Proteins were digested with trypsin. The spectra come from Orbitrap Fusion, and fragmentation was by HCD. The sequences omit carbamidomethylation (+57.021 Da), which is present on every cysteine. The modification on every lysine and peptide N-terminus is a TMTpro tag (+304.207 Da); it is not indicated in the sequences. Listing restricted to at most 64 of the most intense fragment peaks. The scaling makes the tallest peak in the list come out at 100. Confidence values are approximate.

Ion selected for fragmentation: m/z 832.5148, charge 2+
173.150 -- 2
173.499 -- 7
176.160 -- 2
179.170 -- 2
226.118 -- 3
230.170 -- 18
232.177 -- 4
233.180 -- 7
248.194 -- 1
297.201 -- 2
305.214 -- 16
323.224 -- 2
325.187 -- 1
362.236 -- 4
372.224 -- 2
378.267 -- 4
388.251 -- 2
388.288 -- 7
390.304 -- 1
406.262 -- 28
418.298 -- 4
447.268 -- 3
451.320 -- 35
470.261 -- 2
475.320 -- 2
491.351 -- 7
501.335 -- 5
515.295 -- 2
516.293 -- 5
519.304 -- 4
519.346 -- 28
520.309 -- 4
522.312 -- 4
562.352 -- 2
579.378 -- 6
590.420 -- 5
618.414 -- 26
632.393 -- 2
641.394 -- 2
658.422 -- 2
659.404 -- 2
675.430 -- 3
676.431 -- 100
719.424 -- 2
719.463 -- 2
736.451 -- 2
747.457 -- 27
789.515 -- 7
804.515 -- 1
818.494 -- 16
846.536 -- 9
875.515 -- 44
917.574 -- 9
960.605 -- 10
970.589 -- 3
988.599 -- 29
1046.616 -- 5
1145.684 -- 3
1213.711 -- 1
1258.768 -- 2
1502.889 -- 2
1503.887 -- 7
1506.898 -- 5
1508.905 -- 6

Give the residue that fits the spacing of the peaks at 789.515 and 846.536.
Measured gap 57.021 versus residue mass 57.021: a match to glycine (G).

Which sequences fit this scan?
* TLVEAGLPQK	confident

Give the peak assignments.
y(1) +K 451.320 | y(2) +Q 579.378 | y(3) +P 676.431 | y(4) +L 789.515 | y(5) +G 846.536 | y(6) +A 917.574 | y(7) +E 1046.616 | y(8) +V 1145.684 | y(9) +L 1258.768 | b(1) +T 406.262 | b(2) +L 519.346 | b(3) +V 618.414 | b(4) +E 747.457 | b(5) +A 818.494 | b(6) +G 875.515 | b(7) +L 988.599 | b(9) +PQ 1213.711 | y(2)-NH3 562.352 | y(3)-H2O 658.422 | y(3)-NH3 659.404 | y(7)-NH3++ 515.295 | b(2)-H2O 501.335 | b(7)-H2O 970.589 | a(1) 378.267 | a(2) 491.351 | a(3) 590.420 | a(4) 719.463 | a(7) 960.605 | internal PQ 226.118 | cleaved tag 305.214

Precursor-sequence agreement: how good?
Referenced to the computed m/z of 832.5156, the error is -0.9 ppm.